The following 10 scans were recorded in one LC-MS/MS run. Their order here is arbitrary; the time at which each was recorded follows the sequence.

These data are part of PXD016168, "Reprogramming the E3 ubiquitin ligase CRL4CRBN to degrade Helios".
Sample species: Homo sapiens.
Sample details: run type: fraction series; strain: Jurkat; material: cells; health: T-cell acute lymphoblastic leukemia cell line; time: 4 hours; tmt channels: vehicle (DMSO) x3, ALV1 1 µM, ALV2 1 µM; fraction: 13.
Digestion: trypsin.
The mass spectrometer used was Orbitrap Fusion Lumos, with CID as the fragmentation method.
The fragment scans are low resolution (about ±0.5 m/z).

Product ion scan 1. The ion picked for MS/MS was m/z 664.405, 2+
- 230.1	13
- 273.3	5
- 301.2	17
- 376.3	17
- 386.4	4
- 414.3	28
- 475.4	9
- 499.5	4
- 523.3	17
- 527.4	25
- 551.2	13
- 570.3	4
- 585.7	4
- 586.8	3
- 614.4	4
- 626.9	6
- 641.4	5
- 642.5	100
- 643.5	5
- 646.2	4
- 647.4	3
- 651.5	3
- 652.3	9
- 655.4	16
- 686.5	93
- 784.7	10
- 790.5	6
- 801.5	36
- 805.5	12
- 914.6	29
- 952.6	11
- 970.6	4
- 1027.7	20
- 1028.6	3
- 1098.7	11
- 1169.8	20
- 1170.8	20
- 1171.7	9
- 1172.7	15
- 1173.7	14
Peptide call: [TMT6plex]-ALIDYFK[TMT6plex]
P(correct): 0.99
Ions assigned:
mz,ion
642.5,b4
686.5,y3
801.5,y4
914.6,y5
414.3,b2
527.4,b3
1027.7,y6
523.3,y2
376.3,y1
301.2,b1
655.4,precursor-H2O(2+)
805.5,b5
952.6,b6
643.5,b4 13C
273.3,a1
386.4,a2
614.4,a4
499.5,a3
1028.6,y6 13C
tR = 167.7 min

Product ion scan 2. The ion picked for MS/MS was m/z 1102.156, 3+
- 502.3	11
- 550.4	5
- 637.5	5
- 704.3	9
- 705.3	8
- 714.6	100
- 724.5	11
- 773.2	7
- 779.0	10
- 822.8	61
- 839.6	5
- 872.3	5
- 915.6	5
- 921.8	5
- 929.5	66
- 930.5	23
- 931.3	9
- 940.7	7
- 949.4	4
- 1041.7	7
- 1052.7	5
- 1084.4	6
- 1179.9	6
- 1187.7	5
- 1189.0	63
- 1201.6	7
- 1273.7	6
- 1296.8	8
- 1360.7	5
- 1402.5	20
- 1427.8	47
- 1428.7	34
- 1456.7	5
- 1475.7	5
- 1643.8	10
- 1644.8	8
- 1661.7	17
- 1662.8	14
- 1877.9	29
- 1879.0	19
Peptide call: [TMT6plex]-NASPNSEPC[Carbamidomethyl]SSDSVSEPEC[Carbamidomethyl]TTDSSSSK[TMT6plex]
P(correct): 0.99
Ions assigned:
mz,ion
714.6,y11(2+)
929.5,b7
1189.0,y20(2+)
822.8,y13(2+)
1427.8,y11
1428.7,y11 13C
1877.9,b16
930.5,b7 13C
1402.5,y24(2+)
1879.0,b16 13C
1661.7,b14
1662.8,b14 13C
502.3,b3
724.5,y5
1643.8,y13
779.0,y12(2+)
1296.8,y22(2+)
1201.6,y9
1041.7,y8
940.7,y7
1273.7,b10
550.4,y3
637.5,y4
839.6,y6
1475.7,b12
915.6,y15(2+)
1052.7,b18(2+)
872.3,y14(2+)
1360.7,b11
tR = 30.7 min

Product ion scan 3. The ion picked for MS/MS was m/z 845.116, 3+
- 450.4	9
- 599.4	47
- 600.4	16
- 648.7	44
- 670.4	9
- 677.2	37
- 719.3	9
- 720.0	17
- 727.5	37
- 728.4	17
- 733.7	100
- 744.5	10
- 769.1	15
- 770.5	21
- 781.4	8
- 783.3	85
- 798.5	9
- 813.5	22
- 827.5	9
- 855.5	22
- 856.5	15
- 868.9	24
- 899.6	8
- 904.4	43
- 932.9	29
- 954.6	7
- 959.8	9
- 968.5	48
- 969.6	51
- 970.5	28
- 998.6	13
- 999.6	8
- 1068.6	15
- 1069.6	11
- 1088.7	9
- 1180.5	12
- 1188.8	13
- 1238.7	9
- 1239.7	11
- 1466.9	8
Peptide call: [TMT6plex]-ESRPAEVPAEGLVNGAGAPGGGGVR
P(correct): 0.99
Ions assigned:
mz,ion
733.7,b12(2+)
783.3,b13(2+)
969.6,y12
599.4,y7
648.7,b10(2+)
904.4,b16(2+)
677.2,b11(2+)
727.5,y9
932.9,b17(2+)
970.5,y12 13C
868.9,b15(2+)
855.5,y11
770.5,b5
720.0,y17(2+)
728.4,y9 13C
600.4,y7 13C
856.5,y11 13C
1068.6,y13
998.6,b7
1180.5,b24(2+)
1069.6,y13 13C
450.4,b6(2+)
798.5,y10
670.4,y8
1238.7,y15
899.6,b6
781.4,y10-NH3
999.6,b7 13C
tR = 67.3 min

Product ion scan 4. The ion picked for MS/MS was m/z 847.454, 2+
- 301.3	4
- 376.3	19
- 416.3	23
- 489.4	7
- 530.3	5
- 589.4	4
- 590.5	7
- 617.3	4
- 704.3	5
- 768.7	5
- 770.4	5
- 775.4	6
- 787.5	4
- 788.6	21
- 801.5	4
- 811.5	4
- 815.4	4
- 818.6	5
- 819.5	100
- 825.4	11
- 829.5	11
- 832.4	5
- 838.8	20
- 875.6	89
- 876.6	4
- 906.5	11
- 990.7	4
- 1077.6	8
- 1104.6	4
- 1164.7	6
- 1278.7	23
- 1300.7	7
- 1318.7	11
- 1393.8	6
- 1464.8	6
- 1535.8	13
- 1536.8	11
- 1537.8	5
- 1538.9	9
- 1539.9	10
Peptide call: [TMT6plex]-ADNSSDSPTTLK[TMT6plex]
P(correct): 0.99
Ions assigned:
mz,ion
819.5,b6
875.6,y6
1278.7,y10
416.3,b2
788.6,y5
838.8,precursor-H2O(2+)
376.3,y1
1318.7,b11
906.5,b7
1077.6,y8
1300.7,b11-H2O
489.4,y2
590.5,y3
1393.8,y11
1164.7,y9
530.3,b3
704.3,b5
301.3,b1
801.5,b6-H2O
1104.6,b9
617.3,b4
876.6,y6 13C
990.7,y7
589.4,a4
tR = 37.8 min

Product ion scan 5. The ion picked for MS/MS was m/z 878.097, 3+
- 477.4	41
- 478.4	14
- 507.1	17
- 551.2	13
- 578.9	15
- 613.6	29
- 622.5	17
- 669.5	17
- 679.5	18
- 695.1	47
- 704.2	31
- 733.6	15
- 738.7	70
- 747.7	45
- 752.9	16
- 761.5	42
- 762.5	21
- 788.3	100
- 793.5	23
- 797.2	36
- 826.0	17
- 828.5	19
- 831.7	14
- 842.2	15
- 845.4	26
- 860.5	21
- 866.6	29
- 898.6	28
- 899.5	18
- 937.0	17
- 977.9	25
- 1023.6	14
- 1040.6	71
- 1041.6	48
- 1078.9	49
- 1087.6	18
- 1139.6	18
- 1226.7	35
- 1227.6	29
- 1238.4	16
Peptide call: [TMT6plex]-AYSPLHGGSGSYSVC[Carbamidomethyl]SNSDTK[TMT6plex]
P(correct): 0.99
Ions assigned:
mz,ion
1040.6,y7
738.7,y11(2+) or b13-H2O(2+)
1078.9,b19(2+)
747.7,b13(2+)
761.5,b5
477.4,y2
797.2,b14(2+)
1226.7,y9
704.2,b12(2+)
1227.6,y9 13C
898.6,b6
977.9,b17(2+)
793.5,y5
762.5,b5 13C
1139.6,y8
679.5,y4
899.5,b6 13C
507.1,b8(2+)
622.5,b11(2+)
578.9,b10(2+)
1023.6,y7-NH3
tR = 57.7 min

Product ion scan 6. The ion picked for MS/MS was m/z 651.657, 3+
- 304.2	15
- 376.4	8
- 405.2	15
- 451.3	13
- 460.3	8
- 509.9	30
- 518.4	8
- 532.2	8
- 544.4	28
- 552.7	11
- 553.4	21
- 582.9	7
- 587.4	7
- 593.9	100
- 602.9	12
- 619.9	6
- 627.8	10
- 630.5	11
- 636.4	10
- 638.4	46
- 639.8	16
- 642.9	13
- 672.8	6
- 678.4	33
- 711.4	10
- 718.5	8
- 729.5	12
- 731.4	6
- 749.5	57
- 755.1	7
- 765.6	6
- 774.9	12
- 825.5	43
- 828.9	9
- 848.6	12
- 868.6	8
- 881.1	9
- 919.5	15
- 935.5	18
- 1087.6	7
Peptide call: [TMT6plex]-GSSGNASEVSVAC[Carbamidomethyl]LTER
P(correct): 0.99
Ions assigned:
mz,ion
593.9,b11-H2O(2+)
749.5,y6
638.4,b12(2+)
825.5,b15(2+)
678.4,y5
509.9,b9(2+)
544.4,b10-H2O(2+)
553.4,b10(2+)
935.5,y8
405.2,y3
919.5,b8
304.2,y2
451.3,b8-H2O(2+)
602.9,b11(2+)
848.6,y7
774.9,b14(2+)
881.1,b16-H2O(2+)
518.4,y4
460.3,b8(2+)
1087.6,b10-H2O
731.4,y6-H2O
tR = 64.8 min

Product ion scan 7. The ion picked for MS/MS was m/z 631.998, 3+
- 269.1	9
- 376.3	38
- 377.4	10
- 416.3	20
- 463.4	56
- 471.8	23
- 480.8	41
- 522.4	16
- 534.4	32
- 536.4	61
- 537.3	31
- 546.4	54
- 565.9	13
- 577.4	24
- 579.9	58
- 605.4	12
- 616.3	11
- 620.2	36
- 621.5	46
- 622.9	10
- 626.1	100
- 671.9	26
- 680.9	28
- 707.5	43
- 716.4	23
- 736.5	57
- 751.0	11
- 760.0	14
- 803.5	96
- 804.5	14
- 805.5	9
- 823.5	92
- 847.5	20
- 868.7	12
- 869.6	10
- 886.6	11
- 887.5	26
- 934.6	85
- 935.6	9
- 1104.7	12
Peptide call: [TMT6plex]-SIFPEMHSDSASK[TMT6plex]
P(correct): 0.99
Ions assigned:
mz,ion
626.1,precursor-H2O(3+)
803.5,b5
823.5,y6
934.6,b6
536.4,b7(2+)
579.9,b8(2+)
736.5,y5
463.4,y2
546.4,y8(2+)
621.5,y4
707.5,b11-H2O(2+)
480.8,y7(2+)
376.3,y1
534.4,y3
680.9,b10(2+)
671.9,b10-H2O(2+)
577.4,b3
716.4,b11(2+)
760.0,b12(2+)
804.5,b5 13C
751.0,b12-H2O(2+)
377.4,y1 13C
935.6,b6 13C
tR = 81.6 min

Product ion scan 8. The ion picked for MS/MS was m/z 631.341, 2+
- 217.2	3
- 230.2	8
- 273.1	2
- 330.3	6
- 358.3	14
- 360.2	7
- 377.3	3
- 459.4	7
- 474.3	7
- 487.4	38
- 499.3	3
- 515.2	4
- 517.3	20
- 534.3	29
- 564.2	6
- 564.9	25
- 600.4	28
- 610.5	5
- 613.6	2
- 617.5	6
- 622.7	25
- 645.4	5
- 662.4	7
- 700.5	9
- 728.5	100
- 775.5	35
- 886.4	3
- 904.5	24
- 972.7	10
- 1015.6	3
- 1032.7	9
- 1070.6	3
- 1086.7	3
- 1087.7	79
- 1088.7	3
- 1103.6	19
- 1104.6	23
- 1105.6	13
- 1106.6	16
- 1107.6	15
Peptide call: [TMT6plex]-QELQPFDR
P(correct): 0.99
Ions assigned:
mz,ion
728.5,b4
1087.7,b7
487.4,b2
775.5,y6
534.3,y4
600.4,b3
622.7,precursor-H2O(2+)
904.5,y7
517.3,y4-NH3
358.3,b1
972.7,b6
700.5,a4
459.4,a2
662.4,y5
330.3,a1
645.4,y5-NH3
1088.7,b7 13C
1070.6,b7-NH3
886.4,y7-H2O
273.1,y2-NH3
tR = 52.6 min

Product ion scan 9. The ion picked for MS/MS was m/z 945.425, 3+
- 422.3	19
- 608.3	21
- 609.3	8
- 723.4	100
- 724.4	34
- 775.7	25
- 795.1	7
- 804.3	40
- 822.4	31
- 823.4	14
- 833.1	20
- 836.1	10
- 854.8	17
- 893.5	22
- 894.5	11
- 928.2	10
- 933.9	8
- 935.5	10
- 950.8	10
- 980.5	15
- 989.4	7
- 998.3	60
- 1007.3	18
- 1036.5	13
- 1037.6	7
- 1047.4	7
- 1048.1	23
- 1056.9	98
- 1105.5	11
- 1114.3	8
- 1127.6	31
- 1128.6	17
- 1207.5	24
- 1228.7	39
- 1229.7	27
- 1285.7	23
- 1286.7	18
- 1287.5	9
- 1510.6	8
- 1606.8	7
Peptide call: [TMT6plex]-C[Carbamidomethyl]TC[Carbamidomethyl]LESFTGPQC[Carbamidomethyl]QTLVDWC[Carbamidomethyl]SR
P(correct): 0.99
Ions assigned:
mz,ion
723.4,y5
1056.9,b16(2+)
998.3,b15-H2O(2+)
804.3,y13(2+)
1228.7,b8
724.4,y5 13C
1127.6,b7
822.4,y6
1229.7,b8 13C
775.7,y12(2+)
1207.5,b18(2+)
1285.7,b9
893.5,b5
608.3,y4
422.3,y3
1286.7,b9 13C
1007.3,b15(2+)
854.8,y14(2+)
1128.6,b7 13C
980.5,b6
823.4,y6 13C
1036.5,y8
894.5,b5 13C
950.8,b14(2+)
928.2,y15(2+)
935.5,y7
836.1,b12(2+)
1114.3,b17(2+)
1510.6,b11
609.3,y4 13C
1047.4,b16-H2O(2+)
1606.8,y13
795.1,y13-H2O(2+)
1037.6,y8 13C
tR = 167.0 min

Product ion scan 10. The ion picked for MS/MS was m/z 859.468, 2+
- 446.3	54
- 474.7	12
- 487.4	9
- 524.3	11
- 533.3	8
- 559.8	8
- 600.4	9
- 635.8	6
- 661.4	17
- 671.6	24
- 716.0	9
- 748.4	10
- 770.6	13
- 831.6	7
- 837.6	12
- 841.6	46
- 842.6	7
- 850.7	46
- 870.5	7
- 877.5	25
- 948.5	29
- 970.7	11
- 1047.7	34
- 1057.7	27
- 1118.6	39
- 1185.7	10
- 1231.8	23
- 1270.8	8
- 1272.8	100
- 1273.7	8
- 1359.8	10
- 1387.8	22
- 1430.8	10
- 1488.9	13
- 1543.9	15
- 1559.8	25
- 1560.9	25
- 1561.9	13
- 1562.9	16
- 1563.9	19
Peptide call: [TMT6plex]-TDSQSEAVAIQAIR
P(correct): 0.99
Ions assigned:
mz,ion
1272.8,y12
446.3,b2
850.7,precursor-H2O(2+)
841.6,y8
1118.6,b9
1047.7,b8
948.5,b7
1057.7,y10
877.5,b6
671.6,y6
1231.8,b10
1387.8,y13
661.4,b4
1543.9,b13
770.6,y7
970.7,y9
1430.8,b12
748.4,b5
1359.8,b11
1185.7,y11
600.4,y5
487.4,y4
1273.7,y12 13C
533.3,b3
842.6,y8 13C
tR = 70.3 min